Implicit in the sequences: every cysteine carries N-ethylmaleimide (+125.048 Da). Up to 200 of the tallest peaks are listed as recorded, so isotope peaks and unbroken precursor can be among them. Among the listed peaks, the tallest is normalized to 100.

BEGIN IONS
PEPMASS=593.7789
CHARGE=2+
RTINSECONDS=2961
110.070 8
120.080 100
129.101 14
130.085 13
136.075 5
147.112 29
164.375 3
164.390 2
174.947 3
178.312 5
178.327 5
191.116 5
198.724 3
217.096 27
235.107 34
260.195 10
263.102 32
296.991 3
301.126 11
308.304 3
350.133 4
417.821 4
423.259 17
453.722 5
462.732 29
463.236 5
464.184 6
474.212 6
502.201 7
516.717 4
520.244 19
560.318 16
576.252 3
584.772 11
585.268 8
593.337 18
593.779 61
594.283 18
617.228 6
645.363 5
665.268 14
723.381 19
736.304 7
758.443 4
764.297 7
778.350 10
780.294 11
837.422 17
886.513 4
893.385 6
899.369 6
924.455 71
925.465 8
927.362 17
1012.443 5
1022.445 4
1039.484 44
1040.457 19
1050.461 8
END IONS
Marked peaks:
110.070 immonium H
120.080 immonium F
129.101 y1-H2O
130.085 y1-NH3
136.075 immonium Y
147.112 y1
235.107 a2
260.195 y2
263.102 b2
301.126 internal YH
350.133 b3
423.259 y3
453.722 y7-H2O++
462.732 y7++
463.236 y7++ 13C
502.201 internal SNYH
520.244 y8++
560.318 y4
584.772 prec-H2O++
593.779 prec++
594.283 prec++ 13C
723.381 y5
736.304 a6
764.297 b6
837.422 y6
899.369 a7
924.455 y7
925.465 y7 13C
927.362 b7
1039.484 y8
Sequence: FDSNYHYIK (confidence 0.99)
Formula: C56H75N13O16; Calculated monoisotopic mass: 1185.5455 Da; Precursor mass error: -1.9 ppm; Share of listed intensity explained: 76%; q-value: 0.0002; Measured neutral mass: 1185.543 Da; Specificity: one end was not made by the enzyme; Order not fixed by the main ion series: none

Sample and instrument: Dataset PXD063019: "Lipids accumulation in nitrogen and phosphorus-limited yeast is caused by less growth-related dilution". Species in the dataset: Yarrowia lipolytica and Rhodotorula toruloides. Sample conditions: strain: IFO0880; material: cells; method: label-free data-dependent acquisition, Orbitrap Fusion Lumos. Proteolysis: trypsin. The technique used to fragment the peptides was HCD.